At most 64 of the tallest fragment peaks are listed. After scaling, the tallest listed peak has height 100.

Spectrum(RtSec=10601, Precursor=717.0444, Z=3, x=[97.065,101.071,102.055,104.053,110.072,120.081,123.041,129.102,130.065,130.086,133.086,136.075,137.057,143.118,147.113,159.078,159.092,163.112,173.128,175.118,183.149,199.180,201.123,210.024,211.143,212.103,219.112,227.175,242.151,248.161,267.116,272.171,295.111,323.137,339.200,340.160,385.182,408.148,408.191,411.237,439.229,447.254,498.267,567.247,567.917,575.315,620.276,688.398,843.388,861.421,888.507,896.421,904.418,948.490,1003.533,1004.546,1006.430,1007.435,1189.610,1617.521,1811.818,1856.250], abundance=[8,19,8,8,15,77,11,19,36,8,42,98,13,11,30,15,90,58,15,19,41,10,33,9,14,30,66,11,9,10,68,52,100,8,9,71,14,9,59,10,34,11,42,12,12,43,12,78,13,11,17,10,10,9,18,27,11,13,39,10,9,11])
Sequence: YMLLPNQVWDSIIQQATK selected as M+1
Conf.: 90%
Modified residues: none
Theoretical neutral mass: 2147.1085 Da
Protein: Exportin-1 (XPO1, O14980)
Measured neutral mass: 2148.111 Da (M+1 peak)
Stretches of unproven order: Y1-M2, L4-V8, S11-I12, Q15-A16
Peaks accounted for:
y1+	147.11
y2+	248.16
y4+	447.25
y5+	575.32
y6+	688.40
y8+	888.51
y9+	1003.53
y10+	1189.61
b2+	295.11
b3+	408.19
y1-H2O+	129.10
y1-NH3+	130.09
a2+	267.12
internal-SI-CO	173.13
internal-LP-CO	183.15
internal-LL-CO	199.18
internal-SI	201.12
internal-LP	211.14
internal-PN	212.10
internal-LL	227.18
internal-IQ	242.15
internal-PNQ	340.16
internal-PNQV	439.23
Imm-Q	101.07
Imm-M	104.05
Imm-Y	136.08
Imm-W	159.09
y9+ isotope	1004.55

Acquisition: The analysed material came from Homo sapiens. Protease for the digest: trypsin. The peptide ions were fragmented by HCD.